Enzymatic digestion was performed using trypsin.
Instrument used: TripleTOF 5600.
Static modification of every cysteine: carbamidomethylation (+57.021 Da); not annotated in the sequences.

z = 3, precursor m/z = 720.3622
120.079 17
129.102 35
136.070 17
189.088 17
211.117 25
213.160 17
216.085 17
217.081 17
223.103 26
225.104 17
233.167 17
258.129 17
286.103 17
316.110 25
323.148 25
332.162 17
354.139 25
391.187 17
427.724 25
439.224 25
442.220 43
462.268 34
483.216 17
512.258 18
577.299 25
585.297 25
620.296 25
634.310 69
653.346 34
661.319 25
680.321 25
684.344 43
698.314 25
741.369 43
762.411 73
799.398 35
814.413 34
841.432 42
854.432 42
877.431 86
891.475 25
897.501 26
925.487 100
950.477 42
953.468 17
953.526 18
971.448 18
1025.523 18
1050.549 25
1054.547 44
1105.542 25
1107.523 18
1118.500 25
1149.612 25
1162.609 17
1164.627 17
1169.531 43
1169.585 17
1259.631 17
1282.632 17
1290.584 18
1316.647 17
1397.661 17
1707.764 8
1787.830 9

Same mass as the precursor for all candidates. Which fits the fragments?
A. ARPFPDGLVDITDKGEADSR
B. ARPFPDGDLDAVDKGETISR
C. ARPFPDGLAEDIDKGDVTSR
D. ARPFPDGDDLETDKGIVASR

ARPFPDGLAEDIDKGDVTSR (C). Matched ions (b and y): 4 for A, 2 for B, 14 for C and 2 for D.

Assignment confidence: firm, 99%
Interpreted peaks: 120.079 immonium F, 211.117 b2-NH3, 427.724 b8^2, 439.224 y8^2, 462.268 y4, 577.299 y5, 634.310 y6, 684.344 b6, 741.369 b7, 762.411 y7, 877.431 y8, 925.487 b9, 1054.547 b10, 1105.542 y10, 1282.632 b12, 1397.661 b13